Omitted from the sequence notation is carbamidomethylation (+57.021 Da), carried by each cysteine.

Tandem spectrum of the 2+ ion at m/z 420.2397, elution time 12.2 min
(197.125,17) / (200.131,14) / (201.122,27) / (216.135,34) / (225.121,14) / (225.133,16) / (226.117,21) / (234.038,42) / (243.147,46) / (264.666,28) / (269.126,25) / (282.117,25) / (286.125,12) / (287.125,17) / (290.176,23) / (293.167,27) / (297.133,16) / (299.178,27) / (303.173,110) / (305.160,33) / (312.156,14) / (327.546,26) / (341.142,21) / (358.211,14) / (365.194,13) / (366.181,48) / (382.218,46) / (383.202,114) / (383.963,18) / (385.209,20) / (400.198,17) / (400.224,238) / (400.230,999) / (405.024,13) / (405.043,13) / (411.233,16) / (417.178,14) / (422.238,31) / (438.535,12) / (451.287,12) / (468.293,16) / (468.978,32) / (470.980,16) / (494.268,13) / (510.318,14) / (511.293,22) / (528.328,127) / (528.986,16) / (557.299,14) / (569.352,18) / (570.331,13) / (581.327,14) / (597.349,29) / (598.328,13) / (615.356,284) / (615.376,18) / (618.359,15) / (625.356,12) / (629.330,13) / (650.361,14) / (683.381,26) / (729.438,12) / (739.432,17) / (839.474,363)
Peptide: (-17.03)-QLSKPQR
Certainty: 98%
Modifications: cyclisation to pyroglutamate on the N-terminus; Molecular formula: C36H62N12O11; Mass error: -1.5 ppm; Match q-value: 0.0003; From protein: UrcA family protein (CCNA_03906, A0A0H3IFN4); Residues: 94-100; Protein's organism: Caulobacter vibrioides
Peak identities:
- y3, 400.230
- precursor, 839.474
- y5, 615.356
- y4, 528.328
- y3-NH3, 383.202
- y2, 303.173
- y3-H2O, 382.218
- internal-SK, 216.135
- b4-H2O, 422.238
- y5-H2O, 597.349
- y4++, 264.666
- internal-LS, 201.122
- y5-H2O++, 299.178
- y4-NH3, 511.293
- internal-PQ, 226.117
- a2, 197.125
- precursor-H2O++, 411.233
- b3, 312.156
- b2, 225.121
- y5-NH3, 598.328

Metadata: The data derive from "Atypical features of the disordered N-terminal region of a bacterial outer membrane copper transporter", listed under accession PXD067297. Sample origin: Caulobacter vibrioides NA1000. Sample details: strain: NA1000; medium: PYE. Digestion was done with trypsin. Note that the instrument was timsTOF Pro.